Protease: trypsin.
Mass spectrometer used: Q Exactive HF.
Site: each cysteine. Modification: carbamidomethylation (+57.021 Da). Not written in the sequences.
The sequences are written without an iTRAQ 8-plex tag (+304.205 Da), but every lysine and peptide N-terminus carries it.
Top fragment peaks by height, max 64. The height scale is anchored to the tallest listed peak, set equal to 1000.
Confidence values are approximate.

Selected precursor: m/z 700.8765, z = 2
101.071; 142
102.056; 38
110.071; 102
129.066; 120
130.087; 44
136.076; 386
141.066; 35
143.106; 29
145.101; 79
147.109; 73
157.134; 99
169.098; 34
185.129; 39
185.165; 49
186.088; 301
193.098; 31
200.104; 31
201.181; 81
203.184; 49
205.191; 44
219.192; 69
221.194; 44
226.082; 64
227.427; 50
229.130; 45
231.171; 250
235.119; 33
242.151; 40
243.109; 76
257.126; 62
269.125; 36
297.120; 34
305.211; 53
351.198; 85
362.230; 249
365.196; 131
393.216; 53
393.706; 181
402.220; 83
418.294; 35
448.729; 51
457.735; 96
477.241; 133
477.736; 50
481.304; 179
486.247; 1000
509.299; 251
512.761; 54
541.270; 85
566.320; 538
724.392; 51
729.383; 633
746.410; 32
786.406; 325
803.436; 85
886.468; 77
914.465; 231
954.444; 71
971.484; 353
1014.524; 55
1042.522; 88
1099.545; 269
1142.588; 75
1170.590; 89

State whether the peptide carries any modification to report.
No.

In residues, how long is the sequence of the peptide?
It has 12 residues.

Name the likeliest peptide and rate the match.
GFGYGQGAGALV (confident)

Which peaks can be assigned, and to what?
Imm-Q (101.071), int. GA (129.066), Imm-Y (136.076), int. AL-CO (157.134), int. AL (185.129), int. GQ (186.088), int. AGA (200.104), y2 (231.171), int. GAL (242.151), int. GQG (243.109), cleaved tag (305.211), b1 (362.230), a2 (481.304), b2 (509.299), b3 (566.320), b4 (729.383), b5 (786.406), a6 (886.468), b6 (914.465), b7 (971.484), a8 (1014.524), b8 (1042.522), b9 (1099.545), a10 (1142.588), b10 (1170.590)

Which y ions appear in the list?
y2.

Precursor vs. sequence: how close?
Expected m/z 700.8774; deviation -1.3 ppm.

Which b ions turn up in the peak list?
b1, b2, b3, b4, b5, b6, b7, b8, b9 and b10.

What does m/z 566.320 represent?
m/z 566.320 represents b3, namely the first 3 residues (GFG), charge 1+.